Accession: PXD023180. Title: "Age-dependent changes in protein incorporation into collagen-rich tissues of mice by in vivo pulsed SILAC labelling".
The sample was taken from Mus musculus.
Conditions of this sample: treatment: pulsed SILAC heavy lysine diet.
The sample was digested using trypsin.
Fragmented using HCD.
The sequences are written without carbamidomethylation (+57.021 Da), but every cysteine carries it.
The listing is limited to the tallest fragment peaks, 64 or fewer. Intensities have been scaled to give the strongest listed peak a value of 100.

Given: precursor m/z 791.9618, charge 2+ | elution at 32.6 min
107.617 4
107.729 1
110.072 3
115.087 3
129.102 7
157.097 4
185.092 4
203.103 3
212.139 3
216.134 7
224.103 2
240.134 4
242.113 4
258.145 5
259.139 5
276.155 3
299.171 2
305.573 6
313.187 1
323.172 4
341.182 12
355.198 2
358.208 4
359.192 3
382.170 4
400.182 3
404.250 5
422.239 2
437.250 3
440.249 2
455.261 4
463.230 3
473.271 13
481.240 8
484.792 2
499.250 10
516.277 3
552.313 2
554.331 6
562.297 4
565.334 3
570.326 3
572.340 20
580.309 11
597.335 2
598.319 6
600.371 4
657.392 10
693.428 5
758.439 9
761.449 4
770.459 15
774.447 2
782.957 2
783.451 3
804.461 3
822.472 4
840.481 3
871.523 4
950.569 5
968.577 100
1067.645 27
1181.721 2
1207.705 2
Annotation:
y9: 968.58
y10: 1067.65
b4-H2O: 341.18
y6: 657.39
b5-NH3: 499.25
y7: 758.44
a2: 129.10
b6-NH3: 598.32
y3: 404.25
y9-H2O: 950.57
TR(cit) internal: 259.14
b3: 258.15
y5: 600.37
b3-H2O: 240.13
TR(cit)VP internal: 455.26
TT-H2O internal: 185.09
y8: 871.52
TR(cit)V internal: 358.21
b2: 157.10
precursor-NH3 2+: 783.45
b4: 359.19
b5: 516.28
PLTGPV internal: 565.33
y2: 276.16
TT internal: 203.10
y11-NH3: 1207.71
y9 2+: 484.79
TGPV internal: 355.20
b6-H2O: 597.34
precursor-H2O 2+: 782.96
Likeliest peptide: VGTTR(cit)VPLTGPVKEK, 90%
Precursor mass error: +0.0 ppm
Share of listed intensity explained: 61%
Bonds covered: 11 of 14
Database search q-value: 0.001
Protein's organism: Mus musculus